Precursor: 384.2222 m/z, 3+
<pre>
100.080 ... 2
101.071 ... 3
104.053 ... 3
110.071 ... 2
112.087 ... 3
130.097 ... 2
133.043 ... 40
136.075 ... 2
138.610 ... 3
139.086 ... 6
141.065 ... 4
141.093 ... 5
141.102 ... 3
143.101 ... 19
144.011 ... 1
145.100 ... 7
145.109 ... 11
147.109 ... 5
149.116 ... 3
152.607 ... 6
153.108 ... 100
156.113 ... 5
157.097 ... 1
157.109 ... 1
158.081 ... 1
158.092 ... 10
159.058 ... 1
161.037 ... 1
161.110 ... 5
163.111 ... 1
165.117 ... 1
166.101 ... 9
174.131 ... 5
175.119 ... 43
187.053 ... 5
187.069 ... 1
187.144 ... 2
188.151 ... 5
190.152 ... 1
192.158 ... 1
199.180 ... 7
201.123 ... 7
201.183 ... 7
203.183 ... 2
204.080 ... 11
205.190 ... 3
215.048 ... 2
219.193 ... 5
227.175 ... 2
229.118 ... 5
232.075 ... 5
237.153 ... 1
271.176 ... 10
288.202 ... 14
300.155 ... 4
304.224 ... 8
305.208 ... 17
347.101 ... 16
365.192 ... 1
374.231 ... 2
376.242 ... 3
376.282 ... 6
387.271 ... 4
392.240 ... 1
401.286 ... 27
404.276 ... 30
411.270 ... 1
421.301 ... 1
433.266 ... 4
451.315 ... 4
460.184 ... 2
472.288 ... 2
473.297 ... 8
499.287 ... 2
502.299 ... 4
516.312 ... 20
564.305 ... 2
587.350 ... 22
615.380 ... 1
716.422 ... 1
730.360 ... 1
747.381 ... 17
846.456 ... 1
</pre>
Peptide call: [iTRAQ8plex]-VC[Carbamidomethyl]ADLIR (0.99)
PTMs: an iTRAQ 8-plex tag on the N-terminus and carbamidomethylation on C2 | Share of listed intensity explained: 43% | Precursor neutral mass: 1149.645 Da
Interpreted peaks:
112.087 → imm(R-NH3)
133.043 → imm(C(cam))
157.109 → y1-H2O
158.092 → y1-NH3
175.119 → y1
271.176 → y2-NH3
288.202 → y2
300.155 → int ADL
347.101 → int C[Carbamidomethyl]AD
365.192 → y6-H2O++
376.282 → a1
401.286 → y3
404.276 → b1
460.184 → int C[Carbamidomethyl]ADL
499.287 → y4-NH3
516.312 → y4
564.305 → b2
587.350 → y5
730.360 → y6-NH3
747.381 → y6

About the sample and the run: Protein cleavage by trypsin. The mass spectrometer was Q Exactive.